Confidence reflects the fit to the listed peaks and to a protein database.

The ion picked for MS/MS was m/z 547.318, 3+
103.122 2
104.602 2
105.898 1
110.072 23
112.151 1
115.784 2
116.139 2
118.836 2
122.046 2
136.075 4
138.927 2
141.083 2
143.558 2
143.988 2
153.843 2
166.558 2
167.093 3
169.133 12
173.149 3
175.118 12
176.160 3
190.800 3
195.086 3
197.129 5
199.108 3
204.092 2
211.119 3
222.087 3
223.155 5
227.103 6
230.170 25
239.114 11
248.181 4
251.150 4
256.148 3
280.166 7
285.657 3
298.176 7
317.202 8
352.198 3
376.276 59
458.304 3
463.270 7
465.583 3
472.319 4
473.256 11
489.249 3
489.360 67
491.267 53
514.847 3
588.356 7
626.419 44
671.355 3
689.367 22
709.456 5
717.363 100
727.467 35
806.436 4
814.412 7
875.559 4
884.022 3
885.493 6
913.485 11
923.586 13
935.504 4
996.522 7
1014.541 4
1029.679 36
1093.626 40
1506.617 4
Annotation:
376.276	y1 +K[TMT6plex]
489.360	y2 +L
626.419	y3 +H
727.467	y4 +T
923.586	y6 +PV
317.202	b1 +[TMT6plex]-S
491.267	b3 +SS
717.363	b5 +PE
814.412	b6 +P
913.485	b7 +V
1014.541	b8 +T
709.456	y4-H2O
473.256	b3-H2O
996.522	b8-H2O
463.270	a3
689.367	a5
885.493	a7
169.133	int PV-CO
197.129	int PV
199.108	int PE-CO
211.119	int TH-CO
223.155	int HL-CO
227.103	int PE
239.114	int TH
251.150	int HL
280.166	int PVT-H2O
298.176	int PVT
352.198	int THL
110.072	Imm-H
230.170	intact tag
First choice: [TMT6plex]-SSSPEPVTHLK[TMT6plex], 0.99
Chemical formula: C67[13C]8H124N16[15N]2O22 | Calculated mass: 1638.9347 Da | Cleavages seen: 8 of 10 | Protein: Rho GTPase activating protein 1 (ARHGAP1, A0A8C0SFP9) | Organism: Canis lupus

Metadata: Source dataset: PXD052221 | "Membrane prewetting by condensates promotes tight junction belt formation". The analysed material came from Canis lupus familiaris. Sample details: strain: MDCK-II. Cleaved with trypsin. The instrument was Orbitrap Fusion Lumos.